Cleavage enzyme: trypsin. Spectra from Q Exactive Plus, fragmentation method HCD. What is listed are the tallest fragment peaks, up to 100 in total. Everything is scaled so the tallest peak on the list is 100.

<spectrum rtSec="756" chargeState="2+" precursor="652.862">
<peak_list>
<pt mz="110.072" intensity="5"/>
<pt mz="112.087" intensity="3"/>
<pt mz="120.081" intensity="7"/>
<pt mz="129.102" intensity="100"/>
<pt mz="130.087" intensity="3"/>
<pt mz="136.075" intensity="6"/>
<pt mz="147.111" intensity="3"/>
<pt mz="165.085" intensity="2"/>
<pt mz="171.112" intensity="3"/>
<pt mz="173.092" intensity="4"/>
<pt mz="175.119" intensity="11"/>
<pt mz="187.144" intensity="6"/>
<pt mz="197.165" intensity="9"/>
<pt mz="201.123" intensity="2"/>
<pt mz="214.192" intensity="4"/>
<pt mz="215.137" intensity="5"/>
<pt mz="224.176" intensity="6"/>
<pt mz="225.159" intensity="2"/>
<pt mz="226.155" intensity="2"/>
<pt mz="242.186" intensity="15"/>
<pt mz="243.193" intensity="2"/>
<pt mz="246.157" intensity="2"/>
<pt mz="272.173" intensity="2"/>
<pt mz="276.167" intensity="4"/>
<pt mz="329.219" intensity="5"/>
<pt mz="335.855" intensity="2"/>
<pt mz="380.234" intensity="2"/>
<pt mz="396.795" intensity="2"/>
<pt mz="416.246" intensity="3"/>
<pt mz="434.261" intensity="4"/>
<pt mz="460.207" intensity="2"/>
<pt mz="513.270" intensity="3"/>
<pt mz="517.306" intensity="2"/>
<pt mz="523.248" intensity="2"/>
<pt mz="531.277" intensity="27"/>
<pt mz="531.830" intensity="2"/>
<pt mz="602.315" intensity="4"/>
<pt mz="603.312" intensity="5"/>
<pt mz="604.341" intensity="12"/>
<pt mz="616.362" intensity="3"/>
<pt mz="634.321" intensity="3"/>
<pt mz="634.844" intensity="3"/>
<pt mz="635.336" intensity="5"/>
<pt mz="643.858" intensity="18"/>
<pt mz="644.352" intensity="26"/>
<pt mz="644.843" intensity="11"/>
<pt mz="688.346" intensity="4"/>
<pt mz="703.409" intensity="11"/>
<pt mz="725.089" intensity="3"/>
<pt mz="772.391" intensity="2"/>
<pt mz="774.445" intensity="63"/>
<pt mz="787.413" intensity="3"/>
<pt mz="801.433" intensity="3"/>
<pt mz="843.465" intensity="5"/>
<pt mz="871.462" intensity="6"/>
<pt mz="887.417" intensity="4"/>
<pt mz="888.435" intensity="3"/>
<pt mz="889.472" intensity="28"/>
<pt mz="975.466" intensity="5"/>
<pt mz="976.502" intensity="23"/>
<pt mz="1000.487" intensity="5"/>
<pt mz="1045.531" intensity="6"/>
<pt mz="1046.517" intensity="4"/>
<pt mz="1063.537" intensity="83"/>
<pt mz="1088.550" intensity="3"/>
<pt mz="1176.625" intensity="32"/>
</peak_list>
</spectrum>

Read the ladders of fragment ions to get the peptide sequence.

Precursor: m/z 652.862; charge: 2+; neutral mass: 1303.709 Da.

Stepping through the y ions from the C-terminus, beginning from water plus a proton (19.018):
y1 175.119: +156.101 = R
y2 276.167: +101.048 = T
y4 517.306: +241.139 = a gap consistent with L/I + Q
y5 604.341: +87.035 = S
y6 703.409: +99.068 = V
y7 774.445: +71.036 = A
y8 889.472: +115.027 = possibly D
y9 976.502: +87.030 = S
y10 1063.537: +87.035 = S
y11 1176.625: +113.088 = L/I
MH+ exceeds the last y ion by 128.09, corresponding to K

The b-ion series, read from the N-terminus, with a start of 1.007 (one proton):
b2 242.186: +241.179 = a gap consistent with K + L/I
b3 329.219: +87.033 = S
b4 416.246: +87.027 = S
b5 531.277: +115.031 = possibly D
b6 602.315: +71.038 = A

So far the sequence reads KLSS[gap 115.031]AVS[gap 241.139]TR, with masses in place of the unread parts. L is written for L/I.

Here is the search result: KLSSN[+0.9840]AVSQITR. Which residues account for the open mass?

Gap 115.031 -> N[+0.9840] (115.027)
Gap 241.139 -> QI (241.143)
Peptide mass: 1303.710 Da (calculated).

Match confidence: confident
Identified fragments:
1063.537	y10
774.445	y7
1176.625	y11
889.472	y8
531.277	b5
644.352	prec-NH3 2+
976.502	y9
643.858	prec-H2O 2+
242.186	b2
604.341	y5
175.119	y1
703.409	y6
871.462	y8-H2O
187.144	int(IT-CO)
1045.531	y10-H2O
224.176	b2-H2O
329.219	b3
215.137	int(IT)
1046.517	y10-NH3
214.192	a2
602.315	b6
276.167	y2
416.246	b4
513.270	b5-H2O
112.087	R-NH3 immonium
171.112	int(AV)
517.306	y4
225.159	b2-NH3
201.123	int(LS)